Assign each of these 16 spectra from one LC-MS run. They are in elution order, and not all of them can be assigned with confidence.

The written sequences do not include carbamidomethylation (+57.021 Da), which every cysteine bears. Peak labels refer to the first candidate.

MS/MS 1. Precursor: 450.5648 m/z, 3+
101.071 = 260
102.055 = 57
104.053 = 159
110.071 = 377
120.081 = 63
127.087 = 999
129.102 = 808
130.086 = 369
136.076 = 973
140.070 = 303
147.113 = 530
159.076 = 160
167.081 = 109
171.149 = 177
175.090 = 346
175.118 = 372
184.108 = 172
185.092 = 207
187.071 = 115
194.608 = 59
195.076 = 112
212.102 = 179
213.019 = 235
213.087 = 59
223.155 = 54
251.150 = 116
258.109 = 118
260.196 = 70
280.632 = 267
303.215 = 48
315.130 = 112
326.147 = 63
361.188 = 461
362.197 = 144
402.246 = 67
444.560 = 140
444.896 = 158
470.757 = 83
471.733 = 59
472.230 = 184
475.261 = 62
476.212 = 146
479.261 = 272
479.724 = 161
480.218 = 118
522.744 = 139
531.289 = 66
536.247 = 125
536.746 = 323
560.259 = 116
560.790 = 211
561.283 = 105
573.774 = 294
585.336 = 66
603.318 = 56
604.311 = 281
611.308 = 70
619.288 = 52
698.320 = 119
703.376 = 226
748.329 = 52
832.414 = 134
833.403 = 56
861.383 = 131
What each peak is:
mz,ion
147.113,y1
260.196,y2
585.336,y5
479.261,y8 2+
560.790,y9 2+
611.308,y10 2+
480.218,b4
129.102,y1-H2O
130.086,y1-NH3
212.102,b2-H2O
213.087,b2-NH3
619.288,b5-NH3
748.329,b6-NH3
479.724,b8-H2O 2+
536.746,b9-H2O 2+
101.071,a1
444.560,prec-H2O 3+
444.896,prec-NH3 3+
326.147,internal-PNN
536.247,internal-YSRE
102.055,E immonium
136.076,Y immonium
Possible peptides:
1. QTYSREPNNLK	confident

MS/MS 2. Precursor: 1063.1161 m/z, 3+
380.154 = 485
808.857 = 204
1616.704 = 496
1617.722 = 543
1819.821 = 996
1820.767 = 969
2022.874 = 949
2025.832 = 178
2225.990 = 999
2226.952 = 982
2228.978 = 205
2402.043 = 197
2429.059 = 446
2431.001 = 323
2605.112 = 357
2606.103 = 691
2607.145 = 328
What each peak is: none
Possible peptides: unassigned

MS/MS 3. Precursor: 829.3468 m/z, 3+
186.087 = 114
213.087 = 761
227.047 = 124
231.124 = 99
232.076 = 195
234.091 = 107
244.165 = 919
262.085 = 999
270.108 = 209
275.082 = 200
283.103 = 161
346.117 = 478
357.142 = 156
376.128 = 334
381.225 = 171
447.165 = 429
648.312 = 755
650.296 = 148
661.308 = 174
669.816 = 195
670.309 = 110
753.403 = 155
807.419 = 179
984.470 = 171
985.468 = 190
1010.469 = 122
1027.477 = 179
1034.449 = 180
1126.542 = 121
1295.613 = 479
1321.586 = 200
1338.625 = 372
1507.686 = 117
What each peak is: none
Possible peptides: not identified

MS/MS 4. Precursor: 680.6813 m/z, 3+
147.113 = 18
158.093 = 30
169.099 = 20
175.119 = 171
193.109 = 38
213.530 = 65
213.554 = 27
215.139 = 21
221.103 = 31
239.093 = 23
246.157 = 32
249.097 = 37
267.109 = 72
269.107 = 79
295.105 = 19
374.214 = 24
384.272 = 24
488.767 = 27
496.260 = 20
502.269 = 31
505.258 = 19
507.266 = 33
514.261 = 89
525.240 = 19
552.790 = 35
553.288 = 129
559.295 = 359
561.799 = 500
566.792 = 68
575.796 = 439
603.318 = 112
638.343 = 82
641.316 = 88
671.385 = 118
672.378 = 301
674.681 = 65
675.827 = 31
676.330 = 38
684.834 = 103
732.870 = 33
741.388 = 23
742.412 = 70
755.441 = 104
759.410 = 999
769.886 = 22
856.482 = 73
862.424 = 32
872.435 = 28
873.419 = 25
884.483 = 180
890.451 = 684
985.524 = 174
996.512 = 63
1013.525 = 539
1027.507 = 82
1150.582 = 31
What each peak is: none
Possible peptides: unknown

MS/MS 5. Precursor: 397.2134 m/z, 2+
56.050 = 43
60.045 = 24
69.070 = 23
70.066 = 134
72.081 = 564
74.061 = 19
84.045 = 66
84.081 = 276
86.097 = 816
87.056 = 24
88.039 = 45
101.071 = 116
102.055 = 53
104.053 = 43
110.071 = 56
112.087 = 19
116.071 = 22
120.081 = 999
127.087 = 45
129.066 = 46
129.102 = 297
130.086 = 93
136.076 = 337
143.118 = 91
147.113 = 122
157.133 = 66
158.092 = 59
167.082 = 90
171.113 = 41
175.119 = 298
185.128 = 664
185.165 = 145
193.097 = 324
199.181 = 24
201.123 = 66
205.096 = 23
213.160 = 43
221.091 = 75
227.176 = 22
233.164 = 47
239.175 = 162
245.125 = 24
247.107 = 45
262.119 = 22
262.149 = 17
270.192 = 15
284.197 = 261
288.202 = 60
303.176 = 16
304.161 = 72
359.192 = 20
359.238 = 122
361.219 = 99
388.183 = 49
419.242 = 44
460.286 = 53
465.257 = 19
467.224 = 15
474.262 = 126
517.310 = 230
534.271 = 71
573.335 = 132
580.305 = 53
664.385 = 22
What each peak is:
mz,ion
175.119,y1
359.238,y3
474.262,y4
573.335,y5
221.091,b2
158.092,y1-NH3
193.097,a2
72.081,V immonium
86.097,L/I immonium
88.039,D immonium
112.087,R-NH3 immonium
136.076,Y immonium
Possible peptides:
1. GYVDIAR	possible

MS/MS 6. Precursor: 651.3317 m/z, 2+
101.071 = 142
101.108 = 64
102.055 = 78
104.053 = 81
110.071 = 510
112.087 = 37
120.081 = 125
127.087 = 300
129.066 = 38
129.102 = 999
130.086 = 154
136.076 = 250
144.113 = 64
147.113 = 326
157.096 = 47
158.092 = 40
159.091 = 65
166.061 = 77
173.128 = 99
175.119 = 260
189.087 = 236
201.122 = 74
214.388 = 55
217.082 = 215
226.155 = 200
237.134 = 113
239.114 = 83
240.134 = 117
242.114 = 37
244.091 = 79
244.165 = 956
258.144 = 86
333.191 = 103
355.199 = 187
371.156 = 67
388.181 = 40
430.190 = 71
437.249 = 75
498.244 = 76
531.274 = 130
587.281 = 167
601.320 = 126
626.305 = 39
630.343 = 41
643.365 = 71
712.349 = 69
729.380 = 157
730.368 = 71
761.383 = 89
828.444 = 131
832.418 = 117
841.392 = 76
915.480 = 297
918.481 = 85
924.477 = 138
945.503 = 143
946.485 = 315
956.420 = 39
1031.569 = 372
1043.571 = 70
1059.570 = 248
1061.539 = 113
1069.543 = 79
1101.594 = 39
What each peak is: none
Possible peptides: unidentified

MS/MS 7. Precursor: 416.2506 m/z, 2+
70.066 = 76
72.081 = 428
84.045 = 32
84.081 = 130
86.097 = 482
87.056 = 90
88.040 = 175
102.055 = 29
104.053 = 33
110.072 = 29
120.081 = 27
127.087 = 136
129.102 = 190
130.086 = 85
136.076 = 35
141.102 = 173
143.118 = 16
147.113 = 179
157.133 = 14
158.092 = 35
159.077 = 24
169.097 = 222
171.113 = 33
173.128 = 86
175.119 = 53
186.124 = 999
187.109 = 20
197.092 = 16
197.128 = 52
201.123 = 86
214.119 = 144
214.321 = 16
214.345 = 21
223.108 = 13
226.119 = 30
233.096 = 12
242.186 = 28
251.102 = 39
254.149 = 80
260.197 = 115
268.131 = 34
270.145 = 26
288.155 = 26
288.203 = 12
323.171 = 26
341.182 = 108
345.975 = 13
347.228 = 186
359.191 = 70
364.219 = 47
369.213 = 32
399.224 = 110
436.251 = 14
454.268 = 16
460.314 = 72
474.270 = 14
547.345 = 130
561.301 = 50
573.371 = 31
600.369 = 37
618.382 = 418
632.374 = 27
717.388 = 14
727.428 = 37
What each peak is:
mz,ion
147.113,y1
260.197,y2
347.228,y3
460.314,y4
547.345,y5
618.382,y6
214.119,b2
129.102,y1-H2O
130.086,y1-NH3
242.186,y2-H2O
600.369,y6-H2O
197.092,b2-NH3
268.131,b3-NH3
87.056,a1
186.124,a2
143.118,internal-VA-CO
159.077,internal-AS
171.113,internal-VA
173.128,internal-SL-CO
201.123,internal-SL
270.145,internal-SLS-H2O
288.155,internal-SLS
359.191,internal-ASLS
72.081,V immonium
84.081,K-NH3 immonium
86.097,L/I immonium
Possible peptides:
1. NVASLSLK	probable

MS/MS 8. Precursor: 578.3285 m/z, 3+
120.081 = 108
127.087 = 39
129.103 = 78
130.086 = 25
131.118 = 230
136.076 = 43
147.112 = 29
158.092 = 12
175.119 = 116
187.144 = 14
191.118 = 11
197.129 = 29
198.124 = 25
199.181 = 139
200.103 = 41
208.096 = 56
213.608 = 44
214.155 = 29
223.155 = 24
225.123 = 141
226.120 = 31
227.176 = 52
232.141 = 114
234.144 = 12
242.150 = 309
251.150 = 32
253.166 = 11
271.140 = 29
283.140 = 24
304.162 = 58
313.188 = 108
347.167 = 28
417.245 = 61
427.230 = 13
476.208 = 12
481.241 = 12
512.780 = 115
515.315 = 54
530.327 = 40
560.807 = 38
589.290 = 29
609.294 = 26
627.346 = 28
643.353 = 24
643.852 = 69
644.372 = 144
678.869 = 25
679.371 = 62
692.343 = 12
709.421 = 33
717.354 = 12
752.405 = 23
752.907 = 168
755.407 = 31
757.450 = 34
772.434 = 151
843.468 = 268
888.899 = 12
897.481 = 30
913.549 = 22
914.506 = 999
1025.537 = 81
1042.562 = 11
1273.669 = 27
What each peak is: none
Possible peptides: no reliable match
A peptide near this m/z would explain some peaks: LQAAQNLIER, 2+, precursor 578.33. Ions: y1 175.119, b2 242.150, y2 304.162, b3 313.188, y3 417.245, y4 530.327, y5 644.372, y6 772.434, y7 843.468, y8 914.506, y9 1042.562

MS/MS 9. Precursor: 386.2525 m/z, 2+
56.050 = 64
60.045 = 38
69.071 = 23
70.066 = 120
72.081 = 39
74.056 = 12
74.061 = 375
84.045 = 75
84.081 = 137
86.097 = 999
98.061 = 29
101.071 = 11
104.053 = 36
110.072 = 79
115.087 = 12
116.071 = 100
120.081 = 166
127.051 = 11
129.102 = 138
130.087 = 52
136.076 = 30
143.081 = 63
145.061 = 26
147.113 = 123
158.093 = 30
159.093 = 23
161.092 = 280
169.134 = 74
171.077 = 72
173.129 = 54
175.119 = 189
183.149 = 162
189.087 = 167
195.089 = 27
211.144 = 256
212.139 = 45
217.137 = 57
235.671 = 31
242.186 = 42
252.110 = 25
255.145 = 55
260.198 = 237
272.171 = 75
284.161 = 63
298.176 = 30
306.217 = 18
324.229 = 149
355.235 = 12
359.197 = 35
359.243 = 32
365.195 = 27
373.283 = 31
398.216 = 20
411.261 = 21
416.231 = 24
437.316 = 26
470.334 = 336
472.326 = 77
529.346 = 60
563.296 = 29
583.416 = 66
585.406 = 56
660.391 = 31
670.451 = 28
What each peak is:
mz,ion
147.113,y1
260.198,y2
373.283,y3
470.334,y4
235.671,y4 2+
583.416,y5
670.451,y6
189.087,b2
129.102,y1-H2O
130.087,y1-NH3
242.186,y2-H2O
171.077,b2-H2O
284.161,b3-H2O
74.061,a1
161.092,a2
183.149,internal-LP-CO
211.144,internal-LP
298.176,internal-SLP
324.229,internal-LPI
411.261,internal-SLPI
437.316,internal-LPIL
60.045,S immonium
70.066,P immonium
84.081,K-NH3 immonium
86.097,L/I immonium
Possible peptides:
1. TSLPILK	probable

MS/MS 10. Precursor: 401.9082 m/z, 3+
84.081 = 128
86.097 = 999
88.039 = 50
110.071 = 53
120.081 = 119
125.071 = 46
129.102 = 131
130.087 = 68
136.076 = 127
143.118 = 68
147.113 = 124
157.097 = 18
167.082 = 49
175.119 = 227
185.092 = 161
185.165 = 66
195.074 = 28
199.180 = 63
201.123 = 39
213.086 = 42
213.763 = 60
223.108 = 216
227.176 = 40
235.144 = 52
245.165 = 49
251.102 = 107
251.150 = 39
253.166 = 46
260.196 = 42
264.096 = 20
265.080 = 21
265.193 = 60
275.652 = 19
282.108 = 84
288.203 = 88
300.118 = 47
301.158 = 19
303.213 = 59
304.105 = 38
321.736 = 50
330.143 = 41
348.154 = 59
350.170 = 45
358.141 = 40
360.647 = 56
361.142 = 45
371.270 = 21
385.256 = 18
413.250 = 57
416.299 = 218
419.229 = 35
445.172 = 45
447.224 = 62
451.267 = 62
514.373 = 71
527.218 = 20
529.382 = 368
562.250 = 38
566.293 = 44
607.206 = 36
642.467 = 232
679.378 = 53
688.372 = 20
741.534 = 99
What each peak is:
mz,ion
147.113,y1
260.196,y2
416.299,y3
529.382,y4
265.193,y4 2+
642.467,y5
321.736,y5 2+
562.250,b4
129.102,y1-H2O
130.087,y1-NH3
199.180,internal-IL-CO
227.176,internal-IL
84.081,K-NH3 immonium
86.097,L/I immonium
120.081,F immonium
Possible peptides:
1. (pyro)-QFRM(ox)ILRLK	unlikely

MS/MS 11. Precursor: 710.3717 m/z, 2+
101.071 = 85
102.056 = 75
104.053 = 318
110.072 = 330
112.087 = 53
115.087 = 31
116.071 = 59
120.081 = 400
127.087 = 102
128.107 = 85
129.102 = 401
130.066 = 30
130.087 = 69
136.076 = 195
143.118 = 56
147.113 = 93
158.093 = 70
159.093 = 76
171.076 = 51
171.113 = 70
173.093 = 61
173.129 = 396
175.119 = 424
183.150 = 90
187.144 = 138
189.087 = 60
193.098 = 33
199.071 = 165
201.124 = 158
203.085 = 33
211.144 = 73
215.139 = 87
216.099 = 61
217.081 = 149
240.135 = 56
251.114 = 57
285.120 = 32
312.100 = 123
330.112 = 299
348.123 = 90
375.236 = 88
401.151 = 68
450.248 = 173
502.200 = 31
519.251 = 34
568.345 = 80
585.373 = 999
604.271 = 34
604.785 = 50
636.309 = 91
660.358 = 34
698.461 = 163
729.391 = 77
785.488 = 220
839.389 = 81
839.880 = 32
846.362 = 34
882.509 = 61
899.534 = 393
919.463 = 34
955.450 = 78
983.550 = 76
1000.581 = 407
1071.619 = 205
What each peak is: none
Possible peptides: none found

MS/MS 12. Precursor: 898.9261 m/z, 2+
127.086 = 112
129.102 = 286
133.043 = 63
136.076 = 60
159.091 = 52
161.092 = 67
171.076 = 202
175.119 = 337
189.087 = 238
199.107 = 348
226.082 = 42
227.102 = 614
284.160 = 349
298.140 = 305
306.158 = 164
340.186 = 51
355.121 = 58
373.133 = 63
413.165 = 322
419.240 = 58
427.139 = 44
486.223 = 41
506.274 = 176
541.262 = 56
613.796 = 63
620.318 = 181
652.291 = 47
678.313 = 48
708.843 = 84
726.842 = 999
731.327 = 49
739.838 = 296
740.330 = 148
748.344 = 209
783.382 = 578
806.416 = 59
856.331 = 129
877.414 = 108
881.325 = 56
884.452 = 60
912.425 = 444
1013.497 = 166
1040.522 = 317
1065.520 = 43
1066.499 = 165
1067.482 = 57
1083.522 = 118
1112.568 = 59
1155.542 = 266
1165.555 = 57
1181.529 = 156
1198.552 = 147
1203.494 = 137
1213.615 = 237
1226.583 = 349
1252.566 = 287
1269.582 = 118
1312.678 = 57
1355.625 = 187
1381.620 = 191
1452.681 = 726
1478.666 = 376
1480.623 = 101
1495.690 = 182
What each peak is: none
Possible peptides: no confident match

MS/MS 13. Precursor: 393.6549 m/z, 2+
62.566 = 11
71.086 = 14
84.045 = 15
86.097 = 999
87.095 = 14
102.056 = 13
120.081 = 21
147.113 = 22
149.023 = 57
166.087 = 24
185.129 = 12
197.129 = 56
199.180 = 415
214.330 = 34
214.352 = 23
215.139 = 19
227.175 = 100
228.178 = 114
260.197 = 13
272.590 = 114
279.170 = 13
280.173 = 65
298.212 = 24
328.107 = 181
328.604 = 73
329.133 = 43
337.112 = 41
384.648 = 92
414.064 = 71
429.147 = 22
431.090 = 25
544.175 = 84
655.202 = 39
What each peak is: none
Possible peptides: no confident match

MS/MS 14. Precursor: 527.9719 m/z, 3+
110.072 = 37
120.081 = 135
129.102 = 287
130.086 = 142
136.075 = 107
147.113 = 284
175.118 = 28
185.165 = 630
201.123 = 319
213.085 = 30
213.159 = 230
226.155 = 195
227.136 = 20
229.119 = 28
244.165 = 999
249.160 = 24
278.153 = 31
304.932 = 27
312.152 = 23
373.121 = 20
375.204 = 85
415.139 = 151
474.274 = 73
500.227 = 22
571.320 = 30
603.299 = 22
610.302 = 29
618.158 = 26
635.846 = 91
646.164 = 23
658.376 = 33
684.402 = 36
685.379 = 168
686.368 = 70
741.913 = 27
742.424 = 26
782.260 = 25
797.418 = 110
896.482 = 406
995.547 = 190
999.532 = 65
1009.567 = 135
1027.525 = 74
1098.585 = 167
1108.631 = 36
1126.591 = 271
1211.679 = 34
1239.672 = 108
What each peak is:
mz,ion
147.113,y1
244.165,y2
375.204,y3
474.274,y4
635.846,y11 2+
685.379,y12 2+
741.913,y13 2+
213.159,b2
1108.631,b10
129.102,y1-H2O
130.086,y1-NH3
226.155,y2-H2O
227.136,y2-NH3
185.165,a2
201.123,internal-SL
213.085,internal-PD
229.119,internal-DL
312.152,internal-PDV
Possible peptides:
1. VLVSLRDLPDVMPK	confident

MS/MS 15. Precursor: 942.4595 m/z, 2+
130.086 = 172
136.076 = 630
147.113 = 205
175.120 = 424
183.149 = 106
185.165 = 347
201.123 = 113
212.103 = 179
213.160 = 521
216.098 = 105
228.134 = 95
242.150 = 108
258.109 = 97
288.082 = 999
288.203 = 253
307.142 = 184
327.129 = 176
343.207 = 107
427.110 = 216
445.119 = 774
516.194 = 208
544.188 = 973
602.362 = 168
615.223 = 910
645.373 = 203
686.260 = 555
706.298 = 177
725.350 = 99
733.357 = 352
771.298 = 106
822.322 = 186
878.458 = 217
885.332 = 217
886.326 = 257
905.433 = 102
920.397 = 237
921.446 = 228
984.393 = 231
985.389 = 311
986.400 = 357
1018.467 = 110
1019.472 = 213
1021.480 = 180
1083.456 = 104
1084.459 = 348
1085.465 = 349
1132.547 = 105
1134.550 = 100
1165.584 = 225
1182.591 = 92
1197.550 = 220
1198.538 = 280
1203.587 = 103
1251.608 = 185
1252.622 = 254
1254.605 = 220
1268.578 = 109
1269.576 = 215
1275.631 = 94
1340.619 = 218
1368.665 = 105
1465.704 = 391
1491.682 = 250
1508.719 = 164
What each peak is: none
Possible peptides: no peptide assigned

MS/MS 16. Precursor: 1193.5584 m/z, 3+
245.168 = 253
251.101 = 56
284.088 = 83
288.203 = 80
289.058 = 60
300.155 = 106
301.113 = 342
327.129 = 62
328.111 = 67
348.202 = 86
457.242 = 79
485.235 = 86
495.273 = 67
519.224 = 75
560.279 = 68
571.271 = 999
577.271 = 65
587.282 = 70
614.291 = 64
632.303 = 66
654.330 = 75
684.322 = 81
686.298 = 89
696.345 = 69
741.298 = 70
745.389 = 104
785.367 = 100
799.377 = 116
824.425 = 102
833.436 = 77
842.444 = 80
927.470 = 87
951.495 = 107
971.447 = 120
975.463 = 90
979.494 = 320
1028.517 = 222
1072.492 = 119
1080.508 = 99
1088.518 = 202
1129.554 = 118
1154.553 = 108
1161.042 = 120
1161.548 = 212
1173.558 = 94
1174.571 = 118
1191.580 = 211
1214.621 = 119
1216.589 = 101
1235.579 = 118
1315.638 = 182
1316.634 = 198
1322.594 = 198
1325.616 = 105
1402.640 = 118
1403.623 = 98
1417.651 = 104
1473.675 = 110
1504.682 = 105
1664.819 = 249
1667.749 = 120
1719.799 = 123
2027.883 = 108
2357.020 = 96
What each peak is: none
Possible peptides: no confident match

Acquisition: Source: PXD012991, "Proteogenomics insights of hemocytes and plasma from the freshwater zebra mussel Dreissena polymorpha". Material from Dreissena polymorpha was analysed. The digestion used trypsin. Spectrometer: Q Exactive.